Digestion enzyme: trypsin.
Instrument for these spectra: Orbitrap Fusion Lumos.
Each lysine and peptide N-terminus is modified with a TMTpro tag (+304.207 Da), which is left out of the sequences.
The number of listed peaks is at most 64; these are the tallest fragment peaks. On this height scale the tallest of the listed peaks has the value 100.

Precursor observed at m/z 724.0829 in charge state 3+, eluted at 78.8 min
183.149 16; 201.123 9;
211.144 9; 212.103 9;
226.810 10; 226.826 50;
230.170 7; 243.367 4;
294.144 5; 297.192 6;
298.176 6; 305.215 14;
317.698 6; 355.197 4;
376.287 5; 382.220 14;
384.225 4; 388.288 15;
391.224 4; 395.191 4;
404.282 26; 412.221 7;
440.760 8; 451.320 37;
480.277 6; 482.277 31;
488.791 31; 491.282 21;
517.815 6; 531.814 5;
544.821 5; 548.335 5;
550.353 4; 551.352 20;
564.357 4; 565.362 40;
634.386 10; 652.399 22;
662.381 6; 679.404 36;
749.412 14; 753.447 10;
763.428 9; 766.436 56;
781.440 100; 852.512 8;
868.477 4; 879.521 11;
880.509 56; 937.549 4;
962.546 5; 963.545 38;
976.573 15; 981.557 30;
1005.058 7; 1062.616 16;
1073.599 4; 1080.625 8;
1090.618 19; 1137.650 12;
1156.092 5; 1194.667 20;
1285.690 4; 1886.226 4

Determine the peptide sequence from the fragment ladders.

The precursor is at m/z 724.0829, its charge is 3+, and its neutral mass is 2169.227 Da.

y series read C-terminus first; origin at water plus a proton (19.018):
y1 451.320: +432.302 = K(+304.21)
y2 565.362: +114.042 = N
y3 679.404: +114.042 = N
y4 766.436: +87.032 = S
y5 879.521: +113.085 = L/I
y6 976.573: +97.052 = P
y? 1090.618: +114.045 = a mass that would fit N, or G + G
The last y ion falls 1079.62 short of MH+, which corresponds to an unassigned stretch

Start at 1.007 (a proton) and follow the b series from the N-terminus:
b1 404.282: +403.275 = V with the terminal +304.21
b2 551.352: +147.070 = F
b3 652.399: +101.047 = T
b4 781.440: +129.041 = E
b5 880.509: +99.069 = V
b6 981.557: +101.048 = T
b7 1080.625: +99.068 = V
b8 1137.650: +57.025 = G
b9 1194.667: +57.017 = G

The peptide VFTEVTVGGPLSNNK is the match, with a theoretical mass of 2169.229 Da. The steps do not tell L from I, so the letters chosen there are not shown by the ladders.

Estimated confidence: high
Annotated peaks:
- y_1, 451.320
- y_2, 565.362
- y_3, 679.404
- y_4, 766.436
- y_5, 879.521
- y_6, 976.573
- y_6²⁺, 488.791
- y_8, 1090.618
- b_1, 404.282
- b_2, 551.352
- b_3, 652.399
- b_4, 781.440
- b_5, 880.509
- b_6, 981.557
- b_7, 1080.625
- b_8, 1137.650
- b_9, 1194.667
- y_2-NH3, 548.335
- y_3-NH3, 662.381
- y_4-NH3, 749.412
- y_6-NH3²⁺, 480.277
- y_8-NH3, 1073.599
- b_3-H2O, 634.386
- b_4-H2O, 763.428
- b_6-H2O, 963.545
- b_7-H2O, 1062.616
- a_1, 376.287
- a_4, 753.447
- a_5, 852.512
- internal-PL-CO, 183.149
- internal-VT, 201.123
- internal-PL, 211.144
- internal-GGP, 212.103
- internal-PLS, 298.176
- internal-GPLS, 355.197
- internal-PLSN, 412.221
- intact tag, 305.215